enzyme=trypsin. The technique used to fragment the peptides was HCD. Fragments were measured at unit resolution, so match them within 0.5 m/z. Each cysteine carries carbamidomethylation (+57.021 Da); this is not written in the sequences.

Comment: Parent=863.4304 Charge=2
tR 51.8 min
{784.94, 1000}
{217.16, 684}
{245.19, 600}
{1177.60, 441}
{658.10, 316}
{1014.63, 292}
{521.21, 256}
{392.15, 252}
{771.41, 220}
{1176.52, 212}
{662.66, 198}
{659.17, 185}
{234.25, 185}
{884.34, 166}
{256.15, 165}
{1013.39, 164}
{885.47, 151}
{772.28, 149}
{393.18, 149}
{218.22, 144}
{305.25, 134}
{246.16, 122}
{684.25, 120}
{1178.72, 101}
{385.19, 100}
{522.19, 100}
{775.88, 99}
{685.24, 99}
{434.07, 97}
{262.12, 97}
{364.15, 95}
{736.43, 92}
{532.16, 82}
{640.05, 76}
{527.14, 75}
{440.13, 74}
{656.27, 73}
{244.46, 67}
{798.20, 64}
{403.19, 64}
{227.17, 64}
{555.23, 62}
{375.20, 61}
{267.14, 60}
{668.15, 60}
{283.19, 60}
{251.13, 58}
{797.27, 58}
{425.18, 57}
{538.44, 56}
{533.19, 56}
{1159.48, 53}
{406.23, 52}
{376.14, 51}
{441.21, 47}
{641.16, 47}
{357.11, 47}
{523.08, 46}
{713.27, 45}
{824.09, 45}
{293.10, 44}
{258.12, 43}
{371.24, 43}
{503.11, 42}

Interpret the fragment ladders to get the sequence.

Since the precursor at m/z 863.4304 has charge 2+, its neutral mass is 1724.846 Da.

Starting from water plus a proton (19.018), the y series reads from the C-terminus:
y2 234.25: +215.23 = maybe K/Q + S, or N + T; order not shown
y3 305.25: +71.00 = A
y4 434.07: +128.82 = E
y5 521.21: +87.14 = S
y6 658.10: +136.89 = H
y7 771.41: +113.31 = L/I
y8 884.34: +112.93 = L/I
y9 1013.39: +129.05 = E
y10 1176.52: +163.13 = Y
The gap from the last y ion to the whole peptide (MH+) is 549.33, which corresponds to a gap, not read here

The b series goes from the N-terminus, and its starting value is a proton (1.007):
b(n) 256.15: +255.14 = maybe R + V; order not shown
b(n) 403.19: +147.04 = F
b(n) 713.27: +310.08 = maybe F + Y, or M(+15.99) + Y; order not shown

Given the precursor mass, the b ion at 403.19 and the y ion at 1176.52 break bonds that are 147.15 apart: F

Reading, N- to C-terminus: <255.14>FFYELLHSEA<215.23> (unresolved stretches are given as masses). L stands for leucine or isoleucine, which have the same mass.

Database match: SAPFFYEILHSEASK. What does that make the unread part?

255.14 Da is SAP, whose residues add up to 255.122.
215.23 Da is SK, whose residues add up to 215.127.
Total: 1724.841 Da calculated, 1724.846 Da from the precursor.

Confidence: 99%
Ion assignments: 234.25 (y2 +SK) | 305.25 (y3 +A) | 434.07 (y4 +E) | 521.21 (y5 +S) | 658.10 (y6 +H) | 771.41 (y7 +L) | 884.34 (y8 +I) | 1013.39 (y9 +E) | 1176.52 (y10 +Y) | 662.66 (y11^2 +F) | 256.15 (b3 +SAP) | 403.19 (b4 +F) | 713.27 (b6 +FY) | 217.16 (y2-17) | 503.11 (y5-18) | 1159.48 (y10-17) | 385.19 (b4-18) | 532.16 (b5-18) | 375.20 (a4) | 1177.60 (a10)